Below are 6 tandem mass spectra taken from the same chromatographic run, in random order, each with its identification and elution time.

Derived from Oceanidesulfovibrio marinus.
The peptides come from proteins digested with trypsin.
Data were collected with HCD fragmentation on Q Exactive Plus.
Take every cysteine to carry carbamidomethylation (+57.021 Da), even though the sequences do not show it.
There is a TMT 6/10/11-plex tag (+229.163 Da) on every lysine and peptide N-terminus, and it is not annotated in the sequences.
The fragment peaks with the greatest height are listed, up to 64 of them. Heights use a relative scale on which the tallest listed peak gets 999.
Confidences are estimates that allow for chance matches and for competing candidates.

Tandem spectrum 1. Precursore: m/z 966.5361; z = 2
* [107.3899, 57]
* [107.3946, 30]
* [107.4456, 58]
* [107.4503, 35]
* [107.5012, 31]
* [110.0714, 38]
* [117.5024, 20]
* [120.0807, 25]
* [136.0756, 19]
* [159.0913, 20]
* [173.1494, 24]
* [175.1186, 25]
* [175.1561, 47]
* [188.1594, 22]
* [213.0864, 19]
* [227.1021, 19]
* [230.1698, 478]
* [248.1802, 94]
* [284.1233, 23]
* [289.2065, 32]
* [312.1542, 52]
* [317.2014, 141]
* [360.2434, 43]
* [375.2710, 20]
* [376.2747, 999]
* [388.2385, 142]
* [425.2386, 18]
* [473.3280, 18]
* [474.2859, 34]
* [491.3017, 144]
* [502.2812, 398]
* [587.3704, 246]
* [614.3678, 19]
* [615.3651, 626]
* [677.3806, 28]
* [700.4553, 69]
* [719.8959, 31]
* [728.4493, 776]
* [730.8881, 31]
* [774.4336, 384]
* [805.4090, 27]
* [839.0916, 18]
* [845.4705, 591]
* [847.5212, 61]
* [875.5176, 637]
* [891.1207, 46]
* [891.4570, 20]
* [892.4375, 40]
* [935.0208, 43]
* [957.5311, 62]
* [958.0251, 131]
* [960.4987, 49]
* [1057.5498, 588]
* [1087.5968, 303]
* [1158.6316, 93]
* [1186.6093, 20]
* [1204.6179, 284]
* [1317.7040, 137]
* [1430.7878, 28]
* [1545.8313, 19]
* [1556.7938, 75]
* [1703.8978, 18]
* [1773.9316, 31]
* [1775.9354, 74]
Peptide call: SANIIFPDAPWDK, confident, 99%
Ions assigned:
m/z 376.2747: y1
m/z 491.3017: y2
m/z 677.3806: y3
m/z 774.4336: y4
m/z 845.4705: y5
m/z 960.4987: y6
m/z 1057.5498: y7
m/z 1204.6179: y8
m/z 1317.7040: y9
m/z 1430.7878: y10
m/z 317.2014: b1
m/z 388.2385: b2
m/z 502.2812: b3
m/z 615.3651: b4
m/z 728.4493: b5
m/z 875.5176: b6
m/z 1087.5968: b8
m/z 1158.6316: b9
m/z 1556.7938: b12
m/z 1186.6093: y8-H2O
m/z 289.2065: a1
m/z 360.2434: a2
m/z 474.2859: a3
m/z 587.3704: a4
m/z 700.4553: a5
m/z 847.5212: a6
m/z 957.5311: prec-H2O 2+
m/z 958.0251: prec-NH3 2+
m/z 213.0864: internal PD
m/z 284.1233: internal PDA
m/z 120.0807: immonium F
m/z 159.0913: immonium W
m/z 230.1698: intact tag
RT: 51.6 min

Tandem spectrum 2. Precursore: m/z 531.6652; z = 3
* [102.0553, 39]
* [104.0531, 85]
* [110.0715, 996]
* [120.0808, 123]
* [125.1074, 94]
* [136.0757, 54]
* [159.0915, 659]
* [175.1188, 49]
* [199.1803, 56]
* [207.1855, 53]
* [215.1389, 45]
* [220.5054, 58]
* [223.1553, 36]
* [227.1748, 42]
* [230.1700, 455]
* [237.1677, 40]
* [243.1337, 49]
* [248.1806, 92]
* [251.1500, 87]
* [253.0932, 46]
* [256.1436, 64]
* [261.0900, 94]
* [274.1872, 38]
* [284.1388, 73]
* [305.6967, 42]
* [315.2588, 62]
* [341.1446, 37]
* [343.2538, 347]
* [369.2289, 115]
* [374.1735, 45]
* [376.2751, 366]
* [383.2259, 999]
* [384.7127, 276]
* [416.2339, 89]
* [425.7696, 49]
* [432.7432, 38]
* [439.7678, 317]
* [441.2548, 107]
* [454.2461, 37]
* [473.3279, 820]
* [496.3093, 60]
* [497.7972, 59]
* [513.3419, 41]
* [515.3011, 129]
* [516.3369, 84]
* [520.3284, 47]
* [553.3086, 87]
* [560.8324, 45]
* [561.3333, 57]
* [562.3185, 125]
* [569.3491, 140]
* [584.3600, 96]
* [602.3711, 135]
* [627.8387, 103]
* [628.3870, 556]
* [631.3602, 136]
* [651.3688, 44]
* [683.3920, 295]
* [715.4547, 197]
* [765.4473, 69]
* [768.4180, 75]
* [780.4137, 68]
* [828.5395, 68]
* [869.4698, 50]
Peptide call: ADVLHLLEPK, confident, 99%
Ions assigned:
m/z 376.2751: y1
m/z 473.3279: y2
m/z 237.1677: y2 2+
m/z 602.3711: y3
m/z 715.4547: y4
m/z 828.5395: y5
m/z 416.2339: b2
m/z 515.3011: b3
m/z 628.3870: b4
m/z 765.4473: b5
m/z 383.2259: b5 2+
m/z 439.7678: b6 2+
m/z 496.3093: b7 2+
m/z 560.8324: b8 2+
m/z 584.3600: y3-H2O
m/z 199.1803: internal LL-CO
m/z 215.1389: internal LE-CO
m/z 223.1553: internal LH-CO
m/z 227.1748: internal LL
m/z 243.1337: internal LE
m/z 251.1500: internal LH
m/z 102.0553: immonium E
m/z 110.0715: immonium H
m/z 230.1700: intact tag
m/z 561.3333: b8 2+ isotope
RT: 47.4 min

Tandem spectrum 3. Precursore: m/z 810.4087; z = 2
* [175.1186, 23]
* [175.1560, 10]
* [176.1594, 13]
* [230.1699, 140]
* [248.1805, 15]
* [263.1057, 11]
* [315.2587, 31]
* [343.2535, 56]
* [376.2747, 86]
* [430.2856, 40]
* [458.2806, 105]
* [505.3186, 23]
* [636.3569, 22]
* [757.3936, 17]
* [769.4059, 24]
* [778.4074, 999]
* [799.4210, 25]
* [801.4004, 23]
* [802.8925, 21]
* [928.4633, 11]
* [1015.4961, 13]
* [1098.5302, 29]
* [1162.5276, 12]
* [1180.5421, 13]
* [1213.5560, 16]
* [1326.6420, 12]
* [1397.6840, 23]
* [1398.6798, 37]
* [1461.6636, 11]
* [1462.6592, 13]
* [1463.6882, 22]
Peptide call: LDM[+15.9949]SEYMEK, confident, 99%
Ions assigned:
m/z 376.2747: y1
m/z 505.3186: y2
m/z 636.3569: y3
m/z 799.4210: y4
m/z 928.4633: y5
m/z 1015.4961: y6
m/z 1162.5276: y7
m/z 343.2535: b1
m/z 458.2806: b2
m/z 1098.5302: y7-CH4SO
m/z 1213.5560: y8-CH4SO
m/z 757.3936: b5-CH4SO
m/z 1180.5421: b8-CH4SO
m/z 315.2587: a1
m/z 430.2856: a2
m/z 778.4074: prec-CH4SO 2+
m/z 801.4004: prec-H2O 2+
m/z 230.1699: intact tag
RT: 29.8 min

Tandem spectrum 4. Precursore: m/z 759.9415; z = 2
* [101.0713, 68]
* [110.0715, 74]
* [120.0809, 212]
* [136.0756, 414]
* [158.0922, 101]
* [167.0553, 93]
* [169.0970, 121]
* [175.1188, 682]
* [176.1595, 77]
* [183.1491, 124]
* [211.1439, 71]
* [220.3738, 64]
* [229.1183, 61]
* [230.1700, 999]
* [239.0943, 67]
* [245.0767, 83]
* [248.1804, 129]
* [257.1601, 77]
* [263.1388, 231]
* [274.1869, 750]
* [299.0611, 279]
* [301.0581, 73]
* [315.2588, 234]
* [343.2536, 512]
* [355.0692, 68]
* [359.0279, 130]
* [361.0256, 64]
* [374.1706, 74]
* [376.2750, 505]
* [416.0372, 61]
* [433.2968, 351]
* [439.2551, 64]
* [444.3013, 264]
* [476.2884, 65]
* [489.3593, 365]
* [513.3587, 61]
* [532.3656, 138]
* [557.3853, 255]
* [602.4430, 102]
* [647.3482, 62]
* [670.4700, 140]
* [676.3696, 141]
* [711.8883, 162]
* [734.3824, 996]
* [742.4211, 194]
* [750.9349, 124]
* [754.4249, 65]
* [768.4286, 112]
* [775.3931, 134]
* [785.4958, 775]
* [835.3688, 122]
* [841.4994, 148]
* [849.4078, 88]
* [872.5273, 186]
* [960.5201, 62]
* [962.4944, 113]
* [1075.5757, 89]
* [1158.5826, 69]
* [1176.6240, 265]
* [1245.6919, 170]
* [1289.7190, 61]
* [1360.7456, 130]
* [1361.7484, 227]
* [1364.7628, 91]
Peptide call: LTIIDSPFEVR, confident, 99%
Ions assigned:
m/z 175.1188: y1
m/z 274.1869: y2
m/z 647.3482: y5
m/z 734.3824: y6
m/z 849.4078: y7
m/z 962.4944: y8
m/z 1075.5757: y9
m/z 1176.6240: y10
m/z 343.2536: b1
m/z 444.3013: b2
m/z 557.3853: b3
m/z 670.4700: b4
m/z 785.4958: b5
m/z 872.5273: b6
m/z 1245.6919: b9
m/z 158.0922: y1-NH3
m/z 257.1601: y2-NH3
m/z 315.2588: a1
m/z 750.9349: prec-H2O 2+
m/z 229.1183: internal ID
m/z 374.1706: internal PFE
m/z 120.0809: immonium F
m/z 230.1700: intact tag
RT: 51.2 min

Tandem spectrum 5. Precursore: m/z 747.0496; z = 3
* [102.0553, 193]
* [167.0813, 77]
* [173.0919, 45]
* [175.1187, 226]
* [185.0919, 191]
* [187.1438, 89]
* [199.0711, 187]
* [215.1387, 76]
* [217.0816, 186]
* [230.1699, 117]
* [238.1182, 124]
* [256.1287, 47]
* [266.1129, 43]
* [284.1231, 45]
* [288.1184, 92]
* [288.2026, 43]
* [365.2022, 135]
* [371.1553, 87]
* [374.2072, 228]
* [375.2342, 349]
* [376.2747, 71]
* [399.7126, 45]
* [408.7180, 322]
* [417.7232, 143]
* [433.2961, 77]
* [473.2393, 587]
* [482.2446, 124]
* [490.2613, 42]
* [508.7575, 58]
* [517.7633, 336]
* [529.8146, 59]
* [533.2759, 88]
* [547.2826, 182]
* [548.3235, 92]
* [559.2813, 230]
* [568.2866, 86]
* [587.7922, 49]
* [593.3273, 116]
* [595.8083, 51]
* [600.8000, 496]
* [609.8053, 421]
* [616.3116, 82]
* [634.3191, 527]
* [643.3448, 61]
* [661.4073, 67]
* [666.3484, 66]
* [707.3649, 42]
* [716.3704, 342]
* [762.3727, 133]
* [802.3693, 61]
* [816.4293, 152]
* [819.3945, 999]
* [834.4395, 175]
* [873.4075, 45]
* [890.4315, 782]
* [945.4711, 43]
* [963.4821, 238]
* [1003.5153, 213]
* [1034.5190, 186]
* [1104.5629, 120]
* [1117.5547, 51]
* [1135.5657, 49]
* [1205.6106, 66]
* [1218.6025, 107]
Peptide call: SSETISEATTLAGQSGDSLR, confident, 98%
Ions assigned:
m/z 175.1187: y1
m/z 288.2026: y2
m/z 375.2342: y3
m/z 490.2613: y4
m/z 547.2826: y5
m/z 762.3727: y7
m/z 819.3945: y8
m/z 890.4315: y9
m/z 1003.5153: y10
m/z 1104.5629: y11
m/z 1205.6106: y12
m/z 533.2759: b3
m/z 634.3191: b4
m/z 834.4395: b6
m/z 963.4821: b7
m/z 1034.5190: b8
m/z 1135.5657: b9
m/z 473.2393: y4-NH3
m/z 802.3693: y8-NH3
m/z 873.4075: y9-NH3
m/z 616.3116: b4-H2O
m/z 816.4293: b6-H2O
m/z 945.4711: b7-H2O
m/z 1117.5547: b9-H2O
m/z 1218.6025: b10-H2O
m/z 173.0919: internal AT
m/z 187.1438: internal TI-CO
m/z 199.0711: internal SE-H2O
m/z 215.1387: internal TI
m/z 217.0816: internal SE
m/z 288.1184: internal SEA
m/z 102.0553: immonium E
m/z 230.1699: intact tag
RT: 32.2 min

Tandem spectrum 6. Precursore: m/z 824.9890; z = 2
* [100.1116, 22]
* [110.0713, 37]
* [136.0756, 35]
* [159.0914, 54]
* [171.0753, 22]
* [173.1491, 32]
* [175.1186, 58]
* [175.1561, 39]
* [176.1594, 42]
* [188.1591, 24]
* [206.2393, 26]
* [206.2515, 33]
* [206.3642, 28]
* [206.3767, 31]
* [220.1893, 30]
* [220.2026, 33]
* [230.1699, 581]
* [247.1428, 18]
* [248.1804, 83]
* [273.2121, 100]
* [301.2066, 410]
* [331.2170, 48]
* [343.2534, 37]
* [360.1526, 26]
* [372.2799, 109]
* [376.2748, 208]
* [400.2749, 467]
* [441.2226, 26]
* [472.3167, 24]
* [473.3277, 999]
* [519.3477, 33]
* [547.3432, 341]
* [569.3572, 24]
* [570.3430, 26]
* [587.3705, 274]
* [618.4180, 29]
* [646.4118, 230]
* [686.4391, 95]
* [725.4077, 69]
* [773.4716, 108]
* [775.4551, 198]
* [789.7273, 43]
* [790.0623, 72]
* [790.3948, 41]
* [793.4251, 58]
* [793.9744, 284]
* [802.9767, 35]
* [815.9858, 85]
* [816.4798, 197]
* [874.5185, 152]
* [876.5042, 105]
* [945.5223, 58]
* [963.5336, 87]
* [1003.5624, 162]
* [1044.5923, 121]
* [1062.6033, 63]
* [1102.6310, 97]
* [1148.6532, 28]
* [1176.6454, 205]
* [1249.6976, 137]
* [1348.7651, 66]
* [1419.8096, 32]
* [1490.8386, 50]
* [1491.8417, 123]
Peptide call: AVFVETSVNPK, confident, 99%
Ions assigned:
m/z 376.2748: y1
m/z 473.3277: y2
m/z 587.3705: y3
m/z 686.4391: y4
m/z 773.4716: y5
m/z 874.5185: y6
m/z 1003.5624: y7
m/z 1102.6310: y8
m/z 1249.6976: y9
m/z 1348.7651: y10
m/z 301.2066: b1
m/z 400.2749: b2
m/z 547.3432: b3
m/z 646.4118: b4
m/z 775.4551: b5
m/z 876.5042: b6
m/z 963.5336: b7
m/z 1062.6033: b8
m/z 1176.6454: b9
m/z 569.3572: y3-H2O
m/z 570.3430: y3-NH3
m/z 945.5223: b7-H2O
m/z 1044.5923: b8-H2O
m/z 273.2121: a1
m/z 372.2799: a2
m/z 519.3477: a3
m/z 618.4180: a4
m/z 1148.6532: a9
m/z 815.9858: prec-H2O 2+
m/z 816.4798: prec-NH3 2+
m/z 247.1428: internal VF
m/z 230.1699: intact tag
RT: 36.9 min